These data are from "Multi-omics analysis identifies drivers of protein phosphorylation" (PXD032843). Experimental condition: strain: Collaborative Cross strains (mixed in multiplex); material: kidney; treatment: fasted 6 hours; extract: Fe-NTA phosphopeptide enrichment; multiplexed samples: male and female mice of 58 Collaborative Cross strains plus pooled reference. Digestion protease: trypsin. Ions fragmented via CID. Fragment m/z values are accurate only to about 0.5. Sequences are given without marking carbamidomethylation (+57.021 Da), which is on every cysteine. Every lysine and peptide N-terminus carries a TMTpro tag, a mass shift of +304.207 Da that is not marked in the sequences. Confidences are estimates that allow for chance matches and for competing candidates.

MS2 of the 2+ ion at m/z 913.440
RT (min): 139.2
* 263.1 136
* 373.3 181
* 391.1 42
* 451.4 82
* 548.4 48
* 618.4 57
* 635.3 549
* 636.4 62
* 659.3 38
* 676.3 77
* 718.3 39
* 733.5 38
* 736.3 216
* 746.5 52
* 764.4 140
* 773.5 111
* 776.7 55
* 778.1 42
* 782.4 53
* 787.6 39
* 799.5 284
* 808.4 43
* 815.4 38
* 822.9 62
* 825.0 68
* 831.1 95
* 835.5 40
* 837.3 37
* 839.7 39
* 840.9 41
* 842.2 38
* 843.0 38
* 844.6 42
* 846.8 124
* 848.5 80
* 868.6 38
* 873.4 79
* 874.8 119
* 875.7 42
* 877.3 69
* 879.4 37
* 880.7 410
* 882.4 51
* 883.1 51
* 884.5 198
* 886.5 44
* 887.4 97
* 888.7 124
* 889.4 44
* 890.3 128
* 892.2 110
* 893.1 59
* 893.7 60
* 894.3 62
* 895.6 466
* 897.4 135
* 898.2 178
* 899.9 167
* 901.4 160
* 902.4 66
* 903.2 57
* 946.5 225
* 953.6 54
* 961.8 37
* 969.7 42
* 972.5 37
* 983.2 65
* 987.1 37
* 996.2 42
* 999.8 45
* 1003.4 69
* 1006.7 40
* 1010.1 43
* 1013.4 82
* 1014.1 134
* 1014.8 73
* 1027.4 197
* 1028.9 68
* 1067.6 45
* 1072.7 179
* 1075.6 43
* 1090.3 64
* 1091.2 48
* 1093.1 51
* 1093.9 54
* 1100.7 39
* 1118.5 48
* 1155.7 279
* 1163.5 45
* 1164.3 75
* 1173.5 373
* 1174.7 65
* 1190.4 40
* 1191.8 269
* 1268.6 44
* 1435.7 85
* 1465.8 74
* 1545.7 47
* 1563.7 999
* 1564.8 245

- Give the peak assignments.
  1563.7 b11, 635.3 y5, 880.7 y8, 1173.5 b8-H2O, 799.5 b4, 1191.8 b8, 1564.8 b11 13C, 946.5 b5, 736.3 y6, 1027.4 y9, 373.3 y3-H2O, 1072.7 b7-H2O, 263.1 y2, 1435.7 b10, 848.5 b5-H3PO4, 1465.8 b11-H3PO4, 1003.4 b6, 1174.7 b8-H2O 13C, 636.4 y5 13C, 618.4 y5-NH3, 1545.7 b11-H2O, 391.1 y3, 718.3 y6-H2O

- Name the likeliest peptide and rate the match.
  #1 S[Phospho]VDIFGSTPFQPF, probability 0.99